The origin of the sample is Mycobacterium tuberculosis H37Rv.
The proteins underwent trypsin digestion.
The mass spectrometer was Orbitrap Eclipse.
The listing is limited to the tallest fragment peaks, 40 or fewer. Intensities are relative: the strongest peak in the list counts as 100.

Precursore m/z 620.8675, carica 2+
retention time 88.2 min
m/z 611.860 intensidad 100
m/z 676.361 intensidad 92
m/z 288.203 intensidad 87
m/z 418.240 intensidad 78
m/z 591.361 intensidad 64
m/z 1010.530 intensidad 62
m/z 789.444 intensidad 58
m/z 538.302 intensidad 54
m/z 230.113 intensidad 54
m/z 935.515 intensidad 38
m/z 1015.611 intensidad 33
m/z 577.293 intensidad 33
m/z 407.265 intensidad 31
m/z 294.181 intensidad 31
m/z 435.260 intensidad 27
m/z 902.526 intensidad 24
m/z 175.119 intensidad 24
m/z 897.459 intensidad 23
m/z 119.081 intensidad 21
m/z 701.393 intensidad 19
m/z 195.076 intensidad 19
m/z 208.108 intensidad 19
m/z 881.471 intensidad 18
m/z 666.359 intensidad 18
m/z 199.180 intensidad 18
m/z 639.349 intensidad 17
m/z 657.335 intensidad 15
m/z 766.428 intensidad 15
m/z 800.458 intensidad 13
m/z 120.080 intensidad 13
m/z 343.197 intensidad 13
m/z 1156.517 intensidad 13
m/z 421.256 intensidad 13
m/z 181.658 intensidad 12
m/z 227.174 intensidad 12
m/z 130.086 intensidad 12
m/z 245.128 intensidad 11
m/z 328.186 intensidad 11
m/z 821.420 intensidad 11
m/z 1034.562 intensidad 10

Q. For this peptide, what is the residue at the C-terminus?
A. R = arginine.

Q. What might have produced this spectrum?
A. QPLLIVSSDLR - almost certain, 99%

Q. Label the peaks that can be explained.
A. 611.860: precursor-H2O++; 676.361: y6+; 288.203: y2+; 789.444: y7+; 935.515: b9-H2O+; 1015.611: y9+; 577.293: y5+; 435.260: b4-NH3+; 902.526: y8+; 175.119: y1+; 208.108: b2-H2O+; 199.180: LL-CO internal; 227.174: LL internal
Probably co-isolated: TTSNAHTLTGDGIGIVFR [z=3] - 421.256: y3+; 591.361: y5+; 1034.562: y10+; 1156.517: b12+